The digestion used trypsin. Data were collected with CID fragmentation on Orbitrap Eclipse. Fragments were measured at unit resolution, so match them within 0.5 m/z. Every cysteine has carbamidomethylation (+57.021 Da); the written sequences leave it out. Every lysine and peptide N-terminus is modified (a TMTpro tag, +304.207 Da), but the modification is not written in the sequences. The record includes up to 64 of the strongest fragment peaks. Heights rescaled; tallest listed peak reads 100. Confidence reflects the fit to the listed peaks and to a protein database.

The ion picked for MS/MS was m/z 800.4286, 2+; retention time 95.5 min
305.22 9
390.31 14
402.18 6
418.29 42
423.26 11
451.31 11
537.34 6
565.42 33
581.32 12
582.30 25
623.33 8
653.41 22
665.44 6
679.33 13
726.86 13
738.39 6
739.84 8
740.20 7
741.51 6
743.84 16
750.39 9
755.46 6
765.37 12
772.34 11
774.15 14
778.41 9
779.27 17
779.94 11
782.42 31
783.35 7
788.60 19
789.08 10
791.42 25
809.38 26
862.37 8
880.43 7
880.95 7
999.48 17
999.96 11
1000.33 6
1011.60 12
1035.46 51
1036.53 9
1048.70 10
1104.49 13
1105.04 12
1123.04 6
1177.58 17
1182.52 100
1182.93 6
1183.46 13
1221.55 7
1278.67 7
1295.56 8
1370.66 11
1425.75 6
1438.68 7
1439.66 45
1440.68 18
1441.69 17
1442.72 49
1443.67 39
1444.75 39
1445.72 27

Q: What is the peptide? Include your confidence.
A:
1. IFPEAWETFR	0.99

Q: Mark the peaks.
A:
  423.26 y3
  738.39 y5
  809.38 y6
  1035.46 y8
  1182.52 y9
  418.29 b1
  565.42 b2
  862.37 b5
  1048.70 b6
  1177.58 b7
  1278.67 b8
  1425.75 b9
  305.22 y2-NH3
  390.31 a1
  537.34 a2
  1036.53 y8 isotope

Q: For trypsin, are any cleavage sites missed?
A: There are none.

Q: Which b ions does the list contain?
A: b1, b2, b5, b6, b7, b8 and b9.

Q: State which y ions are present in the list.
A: y3, y5, y6, y8 and y9.